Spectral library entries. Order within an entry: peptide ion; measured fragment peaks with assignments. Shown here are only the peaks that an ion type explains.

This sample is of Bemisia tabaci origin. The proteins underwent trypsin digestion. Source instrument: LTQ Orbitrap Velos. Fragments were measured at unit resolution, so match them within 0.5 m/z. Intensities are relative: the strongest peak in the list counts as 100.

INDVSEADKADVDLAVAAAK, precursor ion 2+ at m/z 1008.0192
530.28 15 y6
640.34 8 b6-H2O
643.44 54 y7
644.45 16 y7 iso1
729.30 12 b7
758.40 34 y8
759.60 8 y8 iso1
787.59 45 y16 2+
837.14 76 y17 2+
844.29 28 b8
845.39 13 b8 iso1
857.40 42 y9
858.44 23 y9 iso1
863.94 9 b17 2+
894.63 49 y18 2+
951.54 14 y19 2+
972.40 81 y10
973.53 26 y10 iso1
999.04 37 p-H2O 2+
1025.33 15 b10-H2O
1043.41 100 y11
1044.37 45 y11 iso1
1141.48 10 b11-NH3
1158.32 42 b11
1159.45 25 b11 iso1
1171.56 72 y12
1172.48 42 y12 iso1
1286.48 54 y13
1287.56 30 y13 iso1
1357.56 43 y14
1358.50 32 y14 iso1
1372.37 43 b13
1373.44 23 b13 iso1
1486.63 20 y15
1487.62 13 y15 iso1
1539.62 9 b15-NH3
1556.64 27 b15
1573.67 30 y16
1574.65 19 y16 iso1
1655.58 32 b16
1656.64 21 b16 iso1
1868.68 11 b19
Estimated confidence: 99%